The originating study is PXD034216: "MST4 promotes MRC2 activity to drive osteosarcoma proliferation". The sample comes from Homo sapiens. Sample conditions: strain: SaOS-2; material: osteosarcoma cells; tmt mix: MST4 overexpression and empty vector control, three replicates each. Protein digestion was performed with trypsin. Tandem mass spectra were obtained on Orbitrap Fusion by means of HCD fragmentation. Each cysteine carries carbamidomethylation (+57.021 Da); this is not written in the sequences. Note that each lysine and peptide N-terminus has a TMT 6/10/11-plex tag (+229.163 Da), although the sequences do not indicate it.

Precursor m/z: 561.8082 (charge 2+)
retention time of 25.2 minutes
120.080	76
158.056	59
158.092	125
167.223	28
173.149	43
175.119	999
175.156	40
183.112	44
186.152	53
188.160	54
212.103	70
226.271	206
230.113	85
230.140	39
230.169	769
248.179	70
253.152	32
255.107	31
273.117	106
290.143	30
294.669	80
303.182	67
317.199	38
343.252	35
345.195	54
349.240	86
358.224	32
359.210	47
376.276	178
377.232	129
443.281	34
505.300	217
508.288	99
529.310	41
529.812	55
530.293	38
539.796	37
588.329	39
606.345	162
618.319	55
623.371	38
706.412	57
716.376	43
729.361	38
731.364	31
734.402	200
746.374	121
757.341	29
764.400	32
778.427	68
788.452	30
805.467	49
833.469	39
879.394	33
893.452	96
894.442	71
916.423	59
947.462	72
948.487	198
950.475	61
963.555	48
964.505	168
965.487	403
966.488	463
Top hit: FQTQVDR
Certainty: secure
Modified residues: only the fixed ones | Molecular formula: C46[13C]4H80N13[15N]O15 | Theoretical neutral mass: 1121.6032 Da | Error: -1.2 ppm | Matched intensity: 49% | Bonds covered: 6 of 6 | Protein: Secernin-2 (SCRN2, Q96FV2) | Residues: 348-354 | Taxon: Homo sapiens | Order taken from the database: none
Peak annotations: 120.08: Imm-F | 158.09: y(1)-NH3 | 175.12: y(1) | 230.17: intact tag | 273.12: y(2)-NH3 | 290.14: y(2) | 349.24: a(1) | 377.23: b(1) | 505.30: b(2) | 588.33: b(3)-H2O | 606.35: b(3) | 618.32: y(5) | 729.36: y(6)-NH3 | 734.40: b(4) | 746.37: y(6) | 833.47: b(5) | 948.49: b(6)